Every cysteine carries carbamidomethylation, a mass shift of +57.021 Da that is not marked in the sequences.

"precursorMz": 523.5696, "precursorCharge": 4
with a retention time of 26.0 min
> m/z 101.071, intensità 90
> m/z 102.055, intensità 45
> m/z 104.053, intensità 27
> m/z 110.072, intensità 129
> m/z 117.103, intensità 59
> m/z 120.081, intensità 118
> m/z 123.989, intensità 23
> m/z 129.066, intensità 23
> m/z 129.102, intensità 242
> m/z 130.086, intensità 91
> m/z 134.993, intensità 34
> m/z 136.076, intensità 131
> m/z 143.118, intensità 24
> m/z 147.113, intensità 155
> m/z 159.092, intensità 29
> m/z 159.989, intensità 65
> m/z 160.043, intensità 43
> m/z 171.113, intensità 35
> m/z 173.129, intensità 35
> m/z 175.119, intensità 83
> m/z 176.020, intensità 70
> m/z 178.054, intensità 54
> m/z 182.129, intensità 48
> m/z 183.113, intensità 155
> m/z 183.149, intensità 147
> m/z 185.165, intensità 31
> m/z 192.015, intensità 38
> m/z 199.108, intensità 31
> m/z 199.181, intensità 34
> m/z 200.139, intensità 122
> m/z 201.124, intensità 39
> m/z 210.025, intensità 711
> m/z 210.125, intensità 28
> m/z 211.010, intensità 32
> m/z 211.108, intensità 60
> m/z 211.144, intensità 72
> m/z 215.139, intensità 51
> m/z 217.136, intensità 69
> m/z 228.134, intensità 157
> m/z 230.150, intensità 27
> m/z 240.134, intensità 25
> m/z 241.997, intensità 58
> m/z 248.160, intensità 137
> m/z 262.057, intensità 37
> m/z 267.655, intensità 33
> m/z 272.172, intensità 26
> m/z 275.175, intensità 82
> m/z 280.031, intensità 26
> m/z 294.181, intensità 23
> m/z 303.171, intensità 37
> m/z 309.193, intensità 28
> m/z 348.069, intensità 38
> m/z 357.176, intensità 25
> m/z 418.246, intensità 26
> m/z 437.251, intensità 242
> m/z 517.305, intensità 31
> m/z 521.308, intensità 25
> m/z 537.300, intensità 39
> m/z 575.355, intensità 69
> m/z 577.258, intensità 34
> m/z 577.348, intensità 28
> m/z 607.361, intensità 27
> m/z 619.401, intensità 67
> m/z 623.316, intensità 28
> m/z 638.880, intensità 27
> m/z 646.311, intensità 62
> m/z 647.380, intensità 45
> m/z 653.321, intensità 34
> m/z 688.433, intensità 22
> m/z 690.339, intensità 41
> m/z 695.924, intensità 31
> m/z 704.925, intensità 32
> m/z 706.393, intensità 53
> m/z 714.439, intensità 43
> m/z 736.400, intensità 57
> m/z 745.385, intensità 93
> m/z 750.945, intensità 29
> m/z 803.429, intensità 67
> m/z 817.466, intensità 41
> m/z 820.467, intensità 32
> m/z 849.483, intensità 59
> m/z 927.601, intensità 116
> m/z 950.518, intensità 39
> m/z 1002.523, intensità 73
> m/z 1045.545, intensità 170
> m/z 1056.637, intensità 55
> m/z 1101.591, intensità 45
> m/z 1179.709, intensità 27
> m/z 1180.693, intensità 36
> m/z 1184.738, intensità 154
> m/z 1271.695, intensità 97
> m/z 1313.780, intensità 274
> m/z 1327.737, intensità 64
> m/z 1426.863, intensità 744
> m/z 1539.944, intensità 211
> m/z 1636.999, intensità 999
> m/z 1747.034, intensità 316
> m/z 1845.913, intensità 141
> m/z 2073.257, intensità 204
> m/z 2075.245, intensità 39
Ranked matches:
- QVVQPILEKEVRPTLITK (confidence 99%)
Elemental formula: C95H167N25O27 | Calculated monoisotopic mass: 2090.2463 Da | Explained intensity: 51% | Bonds covered: 10 of 17 | Protein match: Uncharacterized protein (ACA1_182020, L8HA38) | Residues: 86-103 | Neutral mass: 2090.249 Da | Stretches of unproven order: Q1-V2, V3-Q4, V11-I16
Explained peaks: 1637.00 [y14], 1426.86 [y12], 1747.03 [y15-H2O], 1313.78 [y11], 129.10 [y1-H2O], 437.25 [b4-H2O], 1539.94 [y13], 228.13 [b2], 147.11 [y1], 1184.74 [y10], 183.15 [internal PI-CO], 248.16 [y2], 200.14 [a2], 927.60 [y8], 130.09 [y1-NH3], 101.07 [a1], 211.14 [internal PI], 211.11 [b2-NH3], 1056.64 [y9], 215.14 [internal TL], 102.06 [imm. E], 171.11 [internal PT-CO], 704.93 [y12-H2O^2], 199.11 [internal PT], 210.13 [b2-H2O], 309.19 [b3-H2O], 230.15 [y2-H2O]

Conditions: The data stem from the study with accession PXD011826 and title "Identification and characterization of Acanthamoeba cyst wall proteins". The specimen is from Acanthamoeba castellanii str. Neff. Peptides were generated by digestion with trypsin.